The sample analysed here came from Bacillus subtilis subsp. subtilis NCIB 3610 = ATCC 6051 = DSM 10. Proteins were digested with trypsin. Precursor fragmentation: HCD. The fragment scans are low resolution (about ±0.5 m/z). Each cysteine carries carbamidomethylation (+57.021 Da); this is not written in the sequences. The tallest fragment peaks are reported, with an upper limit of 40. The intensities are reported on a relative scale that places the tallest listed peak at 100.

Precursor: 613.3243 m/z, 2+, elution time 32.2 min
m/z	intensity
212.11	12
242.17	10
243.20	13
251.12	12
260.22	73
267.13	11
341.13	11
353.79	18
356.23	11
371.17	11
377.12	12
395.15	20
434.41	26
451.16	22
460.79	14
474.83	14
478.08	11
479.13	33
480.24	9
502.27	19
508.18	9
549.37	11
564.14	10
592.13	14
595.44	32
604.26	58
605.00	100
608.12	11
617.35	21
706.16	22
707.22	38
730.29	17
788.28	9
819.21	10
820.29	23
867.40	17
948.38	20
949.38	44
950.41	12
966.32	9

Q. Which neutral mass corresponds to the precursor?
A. The m/z less the proton mass (1.00728), all multiplied by 2, is 1224.634 Da.

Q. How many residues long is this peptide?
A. The peptide is 10 residues long.

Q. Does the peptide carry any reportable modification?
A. Negative.

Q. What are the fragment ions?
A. y2 = 260.22 | y4 = 502.27 | y5 = 617.35 | y6 = 730.29 | y7 = 867.40 | y7^2+ = 434.41 | y9^2+ = 549.37 | b8 = 966.32 | y2-H2O = 242.17 | y2-NH3 = 243.20 | y3-H2O = 371.17 | b2-H2O = 212.11 | b3-H2O = 341.13 | b4-H2O = 478.08 | b4-NH3 = 479.13 | b5-NH3 = 592.13 | b6-H2O = 706.16 | b6-NH3 = 707.22 | b7-H2O = 819.21 | b7-NH3 = 820.29 | b8-H2O = 948.38 | b8-NH3 = 949.38 | precursor-H2O^2+ = 604.26 | b4-NH3 isotope = 480.24 | b8-NH3 isotope = 950.41

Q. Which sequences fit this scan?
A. QTEHLDLELK - 99%

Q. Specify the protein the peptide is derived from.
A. Phosphoglucomutase (pgcA, P18159), residues 12 to 21.

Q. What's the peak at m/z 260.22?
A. The ion at m/z 260.22 is y2, corresponding to the last 2 residues (LK), charge 1+.